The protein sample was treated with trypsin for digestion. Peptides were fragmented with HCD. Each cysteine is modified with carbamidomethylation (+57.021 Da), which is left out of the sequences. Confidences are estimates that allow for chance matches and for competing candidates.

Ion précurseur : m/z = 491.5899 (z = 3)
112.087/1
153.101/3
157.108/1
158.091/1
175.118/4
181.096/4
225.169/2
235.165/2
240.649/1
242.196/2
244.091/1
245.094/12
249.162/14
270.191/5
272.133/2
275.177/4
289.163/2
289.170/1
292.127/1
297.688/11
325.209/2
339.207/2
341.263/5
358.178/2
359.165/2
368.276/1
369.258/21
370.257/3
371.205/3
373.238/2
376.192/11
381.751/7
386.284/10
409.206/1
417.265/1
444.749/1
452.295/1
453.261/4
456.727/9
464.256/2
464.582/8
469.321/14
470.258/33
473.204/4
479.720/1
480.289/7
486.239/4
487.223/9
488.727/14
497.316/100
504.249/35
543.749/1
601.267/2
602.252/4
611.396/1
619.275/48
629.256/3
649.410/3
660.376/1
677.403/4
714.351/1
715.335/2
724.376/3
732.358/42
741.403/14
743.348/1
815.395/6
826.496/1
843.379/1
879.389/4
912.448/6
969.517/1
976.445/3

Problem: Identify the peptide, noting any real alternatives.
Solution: RIVQPM[Oxidation]IDQSNR
P(correct): 0.99

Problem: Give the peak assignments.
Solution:
imm. R-NH3	112.087
y_1-H2O+	157.108
y_1-NH3+	158.091
y_1+	175.118
b_4-NH3++	240.649
a_2+	242.196
int. DQ	244.091
int. PM[Oxidation]	245.094
b_4++	249.162
b_2+	270.191
y_2-NH3+	272.133
y_2+	289.163
b_5++	297.688
a_3+	341.263
y_3-H2O+	358.178
y_3-NH3+	359.165
b_3+	369.258
b_6++	371.205
y_3+	376.192
y_8-CH4SO++	456.727
a_4+	469.321
p-CH4SO+++	470.258
int. PM[Oxidation]ID	473.204
y_8-H2O++	479.720
b_4-NH3+	480.289
y_4-H2O+	486.239
y_4-NH3+	487.223
y_8++	488.727
b_4+	497.316
y_4+	504.249
y_9-H2O++	543.749
y_5-H2O+	601.267
y_5-NH3+	602.252
y_5+	619.275
b_6-CH4SO+	677.403
y_6-H2O+	714.351
y_6-NH3+	715.335
b_6-NH3+	724.376
y_6+	732.358
b_6+	741.403
y_7-CH4SO+	815.395
y_7+	879.389
y_8-CH4SO+	912.448
b_8+	969.517
y_8+	976.445

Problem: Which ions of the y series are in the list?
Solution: y1, y2, y3, y4, y5, y6, y7 and y8.

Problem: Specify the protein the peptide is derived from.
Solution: Putative homeobox protein Meis3-like 1 (MEIS3P1, A6NDR6), residues 218 to 229; number of other genes with the same peptide: 3.

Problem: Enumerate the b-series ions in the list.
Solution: b2, b3, b4, b5, b6 and b8.

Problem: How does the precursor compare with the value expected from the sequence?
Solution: That is an error of -5.9 ppm, since the calculated m/z is 491.5928.